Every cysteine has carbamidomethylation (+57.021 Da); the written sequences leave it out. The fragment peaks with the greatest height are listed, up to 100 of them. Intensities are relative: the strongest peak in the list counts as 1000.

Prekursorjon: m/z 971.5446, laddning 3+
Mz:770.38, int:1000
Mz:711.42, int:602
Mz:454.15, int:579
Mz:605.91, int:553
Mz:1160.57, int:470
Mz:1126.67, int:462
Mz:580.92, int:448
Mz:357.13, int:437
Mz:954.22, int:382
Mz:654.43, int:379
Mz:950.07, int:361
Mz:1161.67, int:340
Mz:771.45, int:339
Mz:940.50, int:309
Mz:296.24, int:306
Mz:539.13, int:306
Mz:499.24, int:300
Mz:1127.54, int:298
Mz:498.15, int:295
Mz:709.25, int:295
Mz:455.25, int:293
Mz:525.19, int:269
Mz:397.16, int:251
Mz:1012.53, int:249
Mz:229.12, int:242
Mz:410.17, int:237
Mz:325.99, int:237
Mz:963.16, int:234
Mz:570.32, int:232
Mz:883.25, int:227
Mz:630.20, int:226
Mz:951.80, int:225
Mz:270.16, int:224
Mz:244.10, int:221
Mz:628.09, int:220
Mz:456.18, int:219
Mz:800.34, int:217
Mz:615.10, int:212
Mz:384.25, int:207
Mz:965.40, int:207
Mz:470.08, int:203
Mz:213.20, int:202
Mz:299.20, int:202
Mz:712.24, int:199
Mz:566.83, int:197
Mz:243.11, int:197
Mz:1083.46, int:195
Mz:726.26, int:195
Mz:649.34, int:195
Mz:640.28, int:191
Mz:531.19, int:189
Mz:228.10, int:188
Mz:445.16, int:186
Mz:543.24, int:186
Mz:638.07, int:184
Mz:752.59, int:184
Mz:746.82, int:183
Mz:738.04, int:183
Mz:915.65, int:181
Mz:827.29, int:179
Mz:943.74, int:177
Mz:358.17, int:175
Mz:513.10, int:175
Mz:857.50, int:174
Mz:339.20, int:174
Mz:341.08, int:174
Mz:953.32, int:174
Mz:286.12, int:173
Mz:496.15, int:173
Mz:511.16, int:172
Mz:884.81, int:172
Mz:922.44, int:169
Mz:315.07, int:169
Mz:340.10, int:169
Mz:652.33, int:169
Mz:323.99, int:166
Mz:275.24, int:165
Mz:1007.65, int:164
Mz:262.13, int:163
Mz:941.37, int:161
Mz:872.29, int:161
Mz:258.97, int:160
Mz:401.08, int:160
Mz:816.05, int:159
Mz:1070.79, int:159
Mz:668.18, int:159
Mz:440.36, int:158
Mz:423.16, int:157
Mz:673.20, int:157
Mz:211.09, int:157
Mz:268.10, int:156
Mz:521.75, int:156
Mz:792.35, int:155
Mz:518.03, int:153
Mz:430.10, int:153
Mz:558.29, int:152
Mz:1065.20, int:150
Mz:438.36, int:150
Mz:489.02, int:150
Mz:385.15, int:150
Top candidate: EEAERLVIYGFLAPVVNELPIEGVKK, very high, 99%
Mods: none | Formula: C135H218N32O39 | Explained intensity: 23% | Cleavages seen: 8 of 25 | From protein: Iron-sulfur cluster assembly protein SufD (sufD, O32165) | Neutral mass: 2911.612 Da | Stretches of unproven order: E1-I8, Y9-G10, L12-A13, P14-V16, E18-L19, P20-V24
Peak annotations: 275.24 y2, 770.38 y7, 1012.53 y9, 1126.67 y10, 711.42 y13^2+, 940.50 b8, 1160.57 b10, 580.92 b10^2+, 654.43 b11^2+, 922.44 b8-H2O, 771.45 y7 isotope, 941.37 b8 isotope, 1127.54 y10 isotope, 1161.67 b10 isotope

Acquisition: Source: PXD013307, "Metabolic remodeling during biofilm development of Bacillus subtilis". Sample species: Bacillus subtilis subsp. subtilis NCIB 3610 = ATCC 6051 = DSM 10. Experimental condition: strain: NCIB 3610; material: pellicle biofilm cells; time: 28 h. Proteins were subjected to digestion with trypsin. Fragment ions were generated by HCD. Fragment tolerance: 0.5 m/z.